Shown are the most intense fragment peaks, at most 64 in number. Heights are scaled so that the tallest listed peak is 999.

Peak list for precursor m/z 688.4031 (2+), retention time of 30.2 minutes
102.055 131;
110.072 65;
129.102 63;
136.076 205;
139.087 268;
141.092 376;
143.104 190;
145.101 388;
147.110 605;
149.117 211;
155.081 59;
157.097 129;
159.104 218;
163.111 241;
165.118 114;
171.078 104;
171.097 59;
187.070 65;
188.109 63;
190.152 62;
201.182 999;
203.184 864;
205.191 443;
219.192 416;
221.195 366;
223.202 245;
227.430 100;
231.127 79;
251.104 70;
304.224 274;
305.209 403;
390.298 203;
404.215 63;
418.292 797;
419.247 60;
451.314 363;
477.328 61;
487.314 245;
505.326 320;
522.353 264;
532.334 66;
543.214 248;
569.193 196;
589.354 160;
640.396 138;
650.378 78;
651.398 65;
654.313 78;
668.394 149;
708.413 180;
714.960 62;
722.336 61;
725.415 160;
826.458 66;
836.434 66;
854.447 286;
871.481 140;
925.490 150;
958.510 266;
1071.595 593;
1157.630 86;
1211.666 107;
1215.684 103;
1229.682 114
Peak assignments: 102.055 = Imm-E; 136.076 = Imm-Y; 305.209 = whole tag; 390.298 = a1; 418.292 = b1; 451.314 = y1; 477.328 = a2; 487.314 = b2-H2O; 505.326 = b2; 522.353 = y2; 640.396 = a3; 650.378 = b3-H2O; 651.398 = y3; 668.394 = b3; 708.413 = y4; 725.415 = b4; 826.458 = a5; 836.434 = b5-H2O; 854.447 = b5; 871.481 = y5; 925.490 = b6; 958.510 = y6
Call: [+304.2054]-LSYGEAK[+304.2054] (almost certain)
Mods: an iTRAQ 8-plex tag on the N-terminus and an iTRAQ 8-plex tag on K7
Calculated monoisotopic mass: 1374.7968 Da
Explained intensity: 34%
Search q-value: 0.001
Order not shown by the fragments: none

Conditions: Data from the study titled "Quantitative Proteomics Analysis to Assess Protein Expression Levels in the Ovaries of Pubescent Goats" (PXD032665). The specimen is from Capra hircus. Sample details: strain: Anhui white goat; material: ovary; itraq mix: prepubertal and pubertal ovaries. The proteins had been digested by trypsin. Data were collected on Q Exactive HF.